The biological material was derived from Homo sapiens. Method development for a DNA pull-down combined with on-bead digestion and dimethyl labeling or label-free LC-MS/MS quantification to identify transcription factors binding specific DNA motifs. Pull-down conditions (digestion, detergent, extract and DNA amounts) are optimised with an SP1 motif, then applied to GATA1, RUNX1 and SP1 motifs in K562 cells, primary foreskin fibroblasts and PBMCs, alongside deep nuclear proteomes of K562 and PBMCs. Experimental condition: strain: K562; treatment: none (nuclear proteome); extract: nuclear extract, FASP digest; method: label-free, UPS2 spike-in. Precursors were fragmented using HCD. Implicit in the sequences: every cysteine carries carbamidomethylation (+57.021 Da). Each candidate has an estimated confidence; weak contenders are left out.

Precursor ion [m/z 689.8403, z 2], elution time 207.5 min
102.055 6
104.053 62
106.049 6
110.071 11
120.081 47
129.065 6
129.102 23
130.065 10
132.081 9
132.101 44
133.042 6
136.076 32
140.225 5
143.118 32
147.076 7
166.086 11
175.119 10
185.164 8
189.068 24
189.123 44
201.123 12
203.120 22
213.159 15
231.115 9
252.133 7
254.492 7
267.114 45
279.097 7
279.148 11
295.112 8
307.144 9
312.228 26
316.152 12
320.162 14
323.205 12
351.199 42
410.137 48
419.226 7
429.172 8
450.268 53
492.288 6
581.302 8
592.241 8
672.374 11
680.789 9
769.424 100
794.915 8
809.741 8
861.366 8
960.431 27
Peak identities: 132.101 y1, 189.123 y2, 320.162 y3, 419.226 y4, 672.374 y7, 769.424 y8, 295.112 b2, 410.137 b3, 861.366 b8, 960.431 b9, 592.241 b5-H2O, 267.114 a2, 189.068 int(MG), 201.123 int(VT), 203.120 int(VM-CO), 231.115 int(VM), 252.133 int(PPG), 279.097 int(YD), 351.199 int(PPGV), 450.268 int(PPGVV), 104.053 imm M, 136.076 imm Y
ID: MYDVTPPGVVMGL - high
Molecular formula: C62H99N13O18S2
Precursor mass error: -0.9 ppm
Bond coverage: 9 of 12
From protein: Lon protease homolog, mitochondrial (LONP1, P36776)
Position in protein: 756-768
Precursor neutral mass: 1377.666 Da